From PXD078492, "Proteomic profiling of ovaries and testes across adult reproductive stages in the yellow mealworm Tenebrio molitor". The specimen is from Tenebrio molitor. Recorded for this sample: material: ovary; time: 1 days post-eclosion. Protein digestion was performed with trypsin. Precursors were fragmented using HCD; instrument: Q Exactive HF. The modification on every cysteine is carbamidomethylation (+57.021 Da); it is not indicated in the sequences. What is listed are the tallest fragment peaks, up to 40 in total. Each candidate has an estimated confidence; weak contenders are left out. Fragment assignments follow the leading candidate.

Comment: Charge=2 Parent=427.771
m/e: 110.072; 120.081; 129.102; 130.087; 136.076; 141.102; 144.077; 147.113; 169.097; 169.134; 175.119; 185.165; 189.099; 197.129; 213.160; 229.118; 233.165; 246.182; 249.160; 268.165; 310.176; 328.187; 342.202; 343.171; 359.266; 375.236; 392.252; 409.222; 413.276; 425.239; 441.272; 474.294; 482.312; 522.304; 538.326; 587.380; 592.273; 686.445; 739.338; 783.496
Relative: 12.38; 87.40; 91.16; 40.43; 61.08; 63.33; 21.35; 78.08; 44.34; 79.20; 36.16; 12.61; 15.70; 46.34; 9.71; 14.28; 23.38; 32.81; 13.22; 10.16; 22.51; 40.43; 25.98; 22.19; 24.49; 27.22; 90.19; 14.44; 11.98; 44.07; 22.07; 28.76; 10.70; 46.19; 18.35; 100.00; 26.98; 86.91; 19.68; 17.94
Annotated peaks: {"147.113": "y1 +K", "246.182": "y2 +V", "359.266": "y3 +I", "474.294": "y4 +D", "587.380": "y5 +I", "686.445": "y6 +V", "783.496": "y7 +P", "392.252": "y7 2+", "169.097": "b2 +AP", "268.165": "b3 +V", "129.102": "y1-H2O", "130.087": "y1-NH3", "141.102": "a2", "169.134": "internal PV-CO", "185.165": "internal VI-CO", "197.129": "internal PV", "213.160": "internal VI", "229.118": "internal ID", "328.187": "internal VID", "342.202": "internal IDI", "425.239": "internal PVID", "441.272": "internal VIDI", "538.326": "internal PVIDI"}
Call: APVIDIVK
P(correct): 99%
Neutral mass: 853.527 Da; Residues whose order the peaks leave open: none